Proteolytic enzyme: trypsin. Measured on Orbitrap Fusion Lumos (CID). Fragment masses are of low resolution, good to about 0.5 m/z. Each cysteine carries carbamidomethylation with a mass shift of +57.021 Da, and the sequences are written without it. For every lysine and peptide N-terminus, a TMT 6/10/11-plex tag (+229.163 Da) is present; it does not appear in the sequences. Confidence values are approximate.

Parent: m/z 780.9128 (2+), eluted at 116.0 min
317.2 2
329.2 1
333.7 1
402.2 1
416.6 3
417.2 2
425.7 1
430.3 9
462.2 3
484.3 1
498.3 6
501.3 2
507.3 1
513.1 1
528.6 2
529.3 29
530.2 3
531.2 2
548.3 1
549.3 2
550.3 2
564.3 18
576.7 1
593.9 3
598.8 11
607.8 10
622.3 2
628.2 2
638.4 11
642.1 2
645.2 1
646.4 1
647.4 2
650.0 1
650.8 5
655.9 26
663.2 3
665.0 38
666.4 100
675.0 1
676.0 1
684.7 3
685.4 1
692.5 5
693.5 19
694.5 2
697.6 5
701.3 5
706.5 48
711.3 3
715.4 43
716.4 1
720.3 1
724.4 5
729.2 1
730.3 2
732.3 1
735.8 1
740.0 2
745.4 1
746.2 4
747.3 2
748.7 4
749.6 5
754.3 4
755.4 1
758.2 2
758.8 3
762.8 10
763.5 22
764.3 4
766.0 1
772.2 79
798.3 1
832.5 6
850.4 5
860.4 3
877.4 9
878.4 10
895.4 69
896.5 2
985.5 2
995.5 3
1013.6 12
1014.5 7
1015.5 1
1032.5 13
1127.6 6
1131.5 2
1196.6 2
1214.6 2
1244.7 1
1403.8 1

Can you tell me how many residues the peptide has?
Number of residues: 12.

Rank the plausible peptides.
SIVHPSYNSNTL (very high, 99%)

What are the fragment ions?
711.3 y6, 895.4 y8, 1032.5 y9, 1131.5 y10, 317.2 b1, 430.3 b2, 529.3 b3, 666.4 b4, 763.5 b5, 850.4 b6, 1013.6 b7, 1127.6 b8, 564.3 b8(2+), 607.8 b9(2+), 665.0 b10(2+), 715.4 b11(2+), 417.2 y4-NH3, 877.4 y8-H2O, 878.4 y8-NH3, 832.5 b6-H2O, 995.5 b7-H2O, 598.8 b9-H2O(2+), 655.9 b10-H2O(2+), 706.5 b11-H2O(2+), 501.3 a3, 638.4 a4, 772.2 precursor-H2O(2+), 764.3 b5+i, 896.5 y8+i

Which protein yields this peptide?
Serine protease 1 (PRSS1, P00760, Bos taurus), residues 93 to 104; number of other genes with the same peptide: 1.

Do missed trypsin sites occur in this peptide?
Zero missed sites.